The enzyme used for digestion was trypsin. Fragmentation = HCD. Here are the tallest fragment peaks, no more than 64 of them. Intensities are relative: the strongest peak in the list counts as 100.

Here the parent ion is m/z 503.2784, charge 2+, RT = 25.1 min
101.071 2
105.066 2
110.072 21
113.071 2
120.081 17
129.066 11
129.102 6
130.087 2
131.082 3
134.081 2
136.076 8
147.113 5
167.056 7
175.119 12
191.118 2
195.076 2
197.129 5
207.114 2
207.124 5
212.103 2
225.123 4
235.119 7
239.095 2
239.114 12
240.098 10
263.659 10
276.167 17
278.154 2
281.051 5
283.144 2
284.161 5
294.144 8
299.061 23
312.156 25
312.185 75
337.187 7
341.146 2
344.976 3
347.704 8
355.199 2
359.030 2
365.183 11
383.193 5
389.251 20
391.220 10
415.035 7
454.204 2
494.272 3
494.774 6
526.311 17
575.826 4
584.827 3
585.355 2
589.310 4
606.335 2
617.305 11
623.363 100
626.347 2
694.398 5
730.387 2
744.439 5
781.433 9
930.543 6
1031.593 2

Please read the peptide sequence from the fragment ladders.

Neutral mass 1004.542 Da (precursor m/z 503.2784, 2+).

Series: y; read from: C-terminus; start: water plus a proton (19.018):
y1 175.119: +156.101 = R
y2 276.167: +101.048 = T
y3 389.251: +113.084 = L/I
y4 526.311: +137.060 = H
y5 623.363: +97.052 = P
y6 694.398: +71.035 = A
y7 781.433: +87.035 = S
From the final y ion to the whole peptide (MH+): 224.12 = residues left unassigned

b ladder as read from the N-terminus, with a proton (1.007) as the base:
b? 225.123: +224.116 = residues left unassigned
b? 312.156: +87.033 = S
b? 383.193: +71.037 = A
b? 617.305: +234.112 = a gap that could be A + Y, or F + S, or H + P
b? 730.387: +113.082 = L/I
Gap between the last b ion and the whole peptide (MH+, less water): 257.15 = a gap that could be E + K, or R + T

Reading, N- to C-terminus: [224.116]SAPHLTR (unresolved stretches are given as masses). Leu and Ile weigh the same, so both are written L.

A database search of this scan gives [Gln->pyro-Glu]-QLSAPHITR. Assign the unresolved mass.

[Gln->pyro-Glu]-QL accounts for the 224.116 gap (calc. 224.116).
The whole peptide comes to 1004.540 Da, against 1004.542 measured.

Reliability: 0.99
Fragment assignments:
y5	623.363
y5(2+)	312.185
b3	312.156
imm(H)	110.072
y3	389.251
y2	276.167
y4	526.311
y1	175.119
b6	617.305
b4-H2O	365.183
y7(2+)	391.220
y4(2+)	263.659
y7	781.433
b3-H2O	294.144
y6(2+)	347.704
int(PH)	235.119
b4	383.193
a2	197.129
a3	284.161
int(PH-CO)	207.124
y6	694.398
b2	225.123
a6	589.310
p-H2O(2+)	494.272
b7	730.387
a4	355.199
y5-NH3	606.335
imm(Q)	101.071
b2-H2O	207.114